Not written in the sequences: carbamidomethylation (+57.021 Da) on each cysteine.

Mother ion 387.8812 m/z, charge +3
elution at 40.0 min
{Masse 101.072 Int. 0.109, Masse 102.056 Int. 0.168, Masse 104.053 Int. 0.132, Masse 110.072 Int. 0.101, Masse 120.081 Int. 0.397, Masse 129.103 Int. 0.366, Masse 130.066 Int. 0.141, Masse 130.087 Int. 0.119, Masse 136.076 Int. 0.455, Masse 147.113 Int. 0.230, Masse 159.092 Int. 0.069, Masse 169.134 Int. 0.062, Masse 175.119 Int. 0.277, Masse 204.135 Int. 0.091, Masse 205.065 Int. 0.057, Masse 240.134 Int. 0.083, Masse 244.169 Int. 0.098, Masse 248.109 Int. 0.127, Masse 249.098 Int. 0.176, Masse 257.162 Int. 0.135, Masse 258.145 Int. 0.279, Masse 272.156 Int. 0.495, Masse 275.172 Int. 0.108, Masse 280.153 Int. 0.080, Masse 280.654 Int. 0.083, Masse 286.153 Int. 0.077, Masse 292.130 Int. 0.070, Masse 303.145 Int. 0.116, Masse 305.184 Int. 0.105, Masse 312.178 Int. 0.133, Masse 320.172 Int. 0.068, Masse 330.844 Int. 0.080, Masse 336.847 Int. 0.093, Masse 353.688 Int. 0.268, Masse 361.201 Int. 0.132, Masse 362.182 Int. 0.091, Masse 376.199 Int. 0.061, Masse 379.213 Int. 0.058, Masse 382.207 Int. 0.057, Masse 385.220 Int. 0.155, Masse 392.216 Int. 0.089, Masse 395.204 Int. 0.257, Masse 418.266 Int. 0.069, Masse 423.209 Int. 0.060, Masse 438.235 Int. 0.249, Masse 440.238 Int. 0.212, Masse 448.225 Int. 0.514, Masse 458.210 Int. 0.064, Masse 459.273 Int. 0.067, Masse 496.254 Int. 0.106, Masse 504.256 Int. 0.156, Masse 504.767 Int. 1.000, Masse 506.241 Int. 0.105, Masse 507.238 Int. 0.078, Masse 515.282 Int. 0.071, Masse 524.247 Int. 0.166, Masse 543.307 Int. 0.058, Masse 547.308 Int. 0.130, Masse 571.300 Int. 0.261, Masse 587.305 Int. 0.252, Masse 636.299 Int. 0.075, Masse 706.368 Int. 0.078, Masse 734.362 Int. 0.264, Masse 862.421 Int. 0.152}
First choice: QHLPVFQHR
Confidence: confident
Mods: none | Elemental formula: C53H80N18O12 | Share of listed intensity explained: 20% | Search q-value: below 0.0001 | From protein: Deaminated glutathione amidase (Nit1, Q8VDK1) | Taxon: Mus musculus
Peak labels: a1 at 101.072, H immonium at 110.072, F immonium at 120.081, y1 at 175.119, b2-NH3 at 249.098, y2 at 312.178, b3-H2O at 361.201, b3-NH3 at 362.182, b3 at 379.213, parent-NH3³⁺ at 382.207, y6²⁺ at 392.216, y3-NH3 at 423.209, y3 at 440.238, y4 at 587.305
Probably co-isolated: TKEGVVEITGK/3 at m/z 387.56, with y1 at 147.113, y2 at 204.135, y3 at 305.184, y4 at 418.266, b5 at 515.282, y5 at 547.308

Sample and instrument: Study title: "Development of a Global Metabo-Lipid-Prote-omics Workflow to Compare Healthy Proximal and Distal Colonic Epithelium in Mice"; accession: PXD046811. The biological material was derived from Mus musculus. MTBE/MeOH/NH4Cl extraction; protein pellet lysed in urea, reduced, alkylated, trypsin digested, C18 desalted; nanoLC Q Exactive HF-X, DDA, positive mode. The proteins had been digested by trypsin. The peptide ions were fragmented by HCD; the mass spectrometer was Q Exactive HF-X.